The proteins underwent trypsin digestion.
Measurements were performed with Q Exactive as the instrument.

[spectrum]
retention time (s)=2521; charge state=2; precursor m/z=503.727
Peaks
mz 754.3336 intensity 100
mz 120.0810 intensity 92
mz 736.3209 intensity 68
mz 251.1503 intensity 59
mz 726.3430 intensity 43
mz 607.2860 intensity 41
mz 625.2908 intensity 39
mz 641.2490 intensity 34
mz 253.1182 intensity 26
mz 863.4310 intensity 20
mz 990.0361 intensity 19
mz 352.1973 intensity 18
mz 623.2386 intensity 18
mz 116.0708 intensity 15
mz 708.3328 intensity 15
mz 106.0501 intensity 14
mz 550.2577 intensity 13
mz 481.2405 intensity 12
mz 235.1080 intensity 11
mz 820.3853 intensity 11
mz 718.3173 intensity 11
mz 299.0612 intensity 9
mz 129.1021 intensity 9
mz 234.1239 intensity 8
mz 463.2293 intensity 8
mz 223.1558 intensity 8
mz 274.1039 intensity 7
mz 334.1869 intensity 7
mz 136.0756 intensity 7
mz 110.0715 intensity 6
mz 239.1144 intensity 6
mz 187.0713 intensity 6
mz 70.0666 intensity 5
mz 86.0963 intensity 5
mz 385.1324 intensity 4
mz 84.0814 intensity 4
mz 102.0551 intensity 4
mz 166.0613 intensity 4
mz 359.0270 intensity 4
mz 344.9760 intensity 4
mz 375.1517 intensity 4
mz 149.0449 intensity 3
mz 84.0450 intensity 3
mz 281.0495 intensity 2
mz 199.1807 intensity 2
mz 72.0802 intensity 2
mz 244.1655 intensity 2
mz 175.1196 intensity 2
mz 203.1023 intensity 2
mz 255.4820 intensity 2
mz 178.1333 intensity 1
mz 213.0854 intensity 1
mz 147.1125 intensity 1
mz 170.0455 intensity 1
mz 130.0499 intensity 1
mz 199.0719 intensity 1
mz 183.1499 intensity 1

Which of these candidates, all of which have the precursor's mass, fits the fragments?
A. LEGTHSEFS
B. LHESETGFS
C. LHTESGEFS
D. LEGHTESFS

Best fit: C
b and y ions matched: 4 for A, 4 for B, 7 for C and 3 for D.

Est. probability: 99%
Labelled peaks: b7 = 754.33 | Imm-F = 120.08 | b7-18 = 736.32 | b2 = 251.15 | a7 = 726.34 | b6-18 = 607.29 | b6 = 625.29 | y2 = 253.12 | b3 = 352.20 | y1 = 106.05 | b5-18 = 550.26 | b4 = 481.24 | y2-18 = 235.11 | b4-18 = 463.23 | a2 = 223.16 | ESG internal = 274.10 | b3-18 = 334.19 | Imm-H = 110.07 | HT internal = 239.11 | GE internal = 187.07 | Imm-L/I = 86.10 | Imm-E = 102.06 | TESG internal = 375.15 | Imm-E-18 = 84.05